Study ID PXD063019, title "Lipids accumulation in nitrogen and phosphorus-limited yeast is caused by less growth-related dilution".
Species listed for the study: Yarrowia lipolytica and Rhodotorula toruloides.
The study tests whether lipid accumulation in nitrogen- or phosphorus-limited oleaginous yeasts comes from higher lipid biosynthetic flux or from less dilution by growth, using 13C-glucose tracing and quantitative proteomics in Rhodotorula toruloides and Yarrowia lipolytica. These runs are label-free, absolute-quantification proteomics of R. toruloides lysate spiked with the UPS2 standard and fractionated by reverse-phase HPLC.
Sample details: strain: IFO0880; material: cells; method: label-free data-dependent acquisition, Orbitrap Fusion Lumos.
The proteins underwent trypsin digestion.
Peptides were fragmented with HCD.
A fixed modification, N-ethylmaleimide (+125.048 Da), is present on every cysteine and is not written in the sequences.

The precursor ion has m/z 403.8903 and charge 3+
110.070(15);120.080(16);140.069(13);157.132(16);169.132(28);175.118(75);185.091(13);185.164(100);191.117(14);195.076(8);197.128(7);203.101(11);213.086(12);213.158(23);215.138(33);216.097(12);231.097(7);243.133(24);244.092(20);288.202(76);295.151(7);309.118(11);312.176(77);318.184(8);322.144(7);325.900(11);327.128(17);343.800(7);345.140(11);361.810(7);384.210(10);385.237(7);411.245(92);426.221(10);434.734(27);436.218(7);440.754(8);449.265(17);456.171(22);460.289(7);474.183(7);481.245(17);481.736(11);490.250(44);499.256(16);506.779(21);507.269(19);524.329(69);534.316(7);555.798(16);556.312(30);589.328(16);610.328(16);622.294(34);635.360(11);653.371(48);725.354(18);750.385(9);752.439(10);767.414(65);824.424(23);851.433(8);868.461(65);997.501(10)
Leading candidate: VLETNELVHR (prob. 99%)
Precursor error: -1.9 ppm
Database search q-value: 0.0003
Protein: L-ornithine N(5)-monooxygenase [NAD(P)H] (FGENESH: predicted gene_15.170, A0A0K3CPW6)
Protein positions: 203-212
Neutral mass: 1208.649 Da
What each peak is:
185.164  a2+
411.245  y3+
312.176  y2+
175.118  y1+
524.329  y4+
767.414  y6+
868.461  y7+
653.371  y5+
490.250  y8-H2O++
215.138  LE-CO internal
434.734  y7++
243.133  LE internal
213.158  b2+
244.092  NE internal
327.128  ETN-H2O internal
499.256  y8++
555.798  y9++
110.070  H immonium
213.086  ET-H2O internal
216.097  TN internal
203.101  ET-CO internal
635.360  y5-H2O+
345.140  ETN internal
997.501  y8+
384.210  y6++
426.221  y7-NH3++
750.385  y6-NH3+
318.184  y5-H2O++
851.433  y7-NH3+
295.151  y2-NH3+
474.183  ETNE internal
231.097  ET internal